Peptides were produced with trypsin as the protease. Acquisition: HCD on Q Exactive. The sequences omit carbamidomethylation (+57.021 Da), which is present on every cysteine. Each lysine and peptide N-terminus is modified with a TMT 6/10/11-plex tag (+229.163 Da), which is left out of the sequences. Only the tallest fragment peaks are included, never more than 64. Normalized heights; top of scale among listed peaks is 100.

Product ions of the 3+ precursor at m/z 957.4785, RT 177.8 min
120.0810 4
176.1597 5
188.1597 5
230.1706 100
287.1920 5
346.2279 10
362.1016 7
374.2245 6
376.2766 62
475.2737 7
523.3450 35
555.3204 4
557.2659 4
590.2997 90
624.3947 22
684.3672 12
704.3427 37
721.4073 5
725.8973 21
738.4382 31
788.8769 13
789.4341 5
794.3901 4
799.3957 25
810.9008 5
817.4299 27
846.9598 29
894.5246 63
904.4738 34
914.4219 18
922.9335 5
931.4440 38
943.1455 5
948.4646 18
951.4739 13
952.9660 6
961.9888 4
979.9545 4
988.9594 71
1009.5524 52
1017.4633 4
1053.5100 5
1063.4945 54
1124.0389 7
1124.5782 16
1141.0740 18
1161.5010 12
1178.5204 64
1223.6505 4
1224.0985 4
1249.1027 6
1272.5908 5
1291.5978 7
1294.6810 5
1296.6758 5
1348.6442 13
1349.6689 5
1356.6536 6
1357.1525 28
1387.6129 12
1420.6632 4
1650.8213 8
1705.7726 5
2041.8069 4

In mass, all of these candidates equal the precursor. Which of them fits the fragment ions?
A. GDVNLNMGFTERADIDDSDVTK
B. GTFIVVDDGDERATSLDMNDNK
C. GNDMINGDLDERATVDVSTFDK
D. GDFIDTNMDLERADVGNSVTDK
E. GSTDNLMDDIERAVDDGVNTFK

GSTDNLMDDIERAVDDGVNTFK, labeled E. Matched b and y ions stand at 2 for A, 2 for B, 3 for C, 2 for D and 29 for E.

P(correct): 99%
Ions assigned:
376.2766 y1 +K
523.3450 y2 +F
624.3947 y3 +T
738.4382 y4 +N
894.5246 y6 +GV
1009.5524 y7 +D
1124.5782 y8 +D
1223.6505 y9 +V
1294.6810 y10 +A
725.8973 y11^2 +R
846.9598 y13^2 +IE
904.4738 y14^2 +D
961.9888 y15^2 +D
1141.0740 y18^2 +NLM
799.3957 y19^3 +D
1249.1027 y20^2 +T
287.1920 b1 +G
374.2245 b2 +S
475.2737 b3 +T
590.2997 b4 +D
704.3427 b5 +N
817.4299 b6 +L
948.4646 b7 +M
1063.4945 b8 +D
1178.5204 b9 +D
1291.5978 b10 +I
788.8769 b12^2 +ER
931.4440 b15^2 +AVD
988.9594 b16^2 +D
1017.4633 b17^2 +G
721.4073 y4-NH3
1161.5010 b9-NH3
922.9335 b15-NH3^2
979.9545 b16-H2O^2
346.2279 a2
789.4341 a6
951.4739 p-H2O^3
362.1016 internal MDD
120.0810 immonium F
230.1706 tag ion